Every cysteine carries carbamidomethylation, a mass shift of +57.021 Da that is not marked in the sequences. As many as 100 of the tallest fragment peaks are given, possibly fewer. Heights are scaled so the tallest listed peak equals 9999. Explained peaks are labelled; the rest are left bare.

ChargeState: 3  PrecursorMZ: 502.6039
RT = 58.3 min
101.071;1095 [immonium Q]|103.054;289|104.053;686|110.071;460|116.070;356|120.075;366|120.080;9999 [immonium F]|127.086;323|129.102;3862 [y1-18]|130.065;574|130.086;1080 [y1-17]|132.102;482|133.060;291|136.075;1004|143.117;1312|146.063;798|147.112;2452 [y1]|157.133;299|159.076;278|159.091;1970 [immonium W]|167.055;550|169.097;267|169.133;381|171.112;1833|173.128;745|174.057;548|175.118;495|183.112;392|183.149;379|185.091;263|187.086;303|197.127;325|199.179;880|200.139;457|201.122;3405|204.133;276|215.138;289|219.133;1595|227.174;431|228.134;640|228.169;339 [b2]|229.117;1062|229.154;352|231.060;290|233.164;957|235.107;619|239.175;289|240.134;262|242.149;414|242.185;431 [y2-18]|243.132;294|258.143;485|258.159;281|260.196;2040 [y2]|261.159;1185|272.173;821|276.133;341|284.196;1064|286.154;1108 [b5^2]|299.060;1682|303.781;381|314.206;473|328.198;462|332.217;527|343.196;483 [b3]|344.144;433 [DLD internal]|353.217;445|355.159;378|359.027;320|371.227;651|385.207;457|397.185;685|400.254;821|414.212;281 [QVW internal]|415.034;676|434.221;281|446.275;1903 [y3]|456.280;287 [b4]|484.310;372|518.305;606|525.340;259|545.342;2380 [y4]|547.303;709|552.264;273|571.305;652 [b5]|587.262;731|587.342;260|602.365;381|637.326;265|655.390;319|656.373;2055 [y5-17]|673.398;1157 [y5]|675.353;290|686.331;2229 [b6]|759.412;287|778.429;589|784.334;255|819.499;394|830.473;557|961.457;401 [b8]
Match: VKDLDDFQVWLK
Confidence: 0.99
Mods: none
Molecular formula: C71H108N16O20
Calculated mass: 1504.7926 Da
Error: -1.8 ppm
Bond coverage: 10 of 11
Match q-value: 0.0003
Protein: Spectrin beta chain (LOC116290061, A0A6P8HCV3)
Position in protein: 1113-1124
Precursor neutral mass: 1504.790 Da

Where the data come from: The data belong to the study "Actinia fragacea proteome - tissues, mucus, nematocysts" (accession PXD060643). Species: Actinia fragacea. Recorded for this sample: extract: SDT buffer protein extract, trypsin digest. Protein cleavage by trypsin. For these measurements the instrument was Q Exactive HF and fragmentation was done by HCD.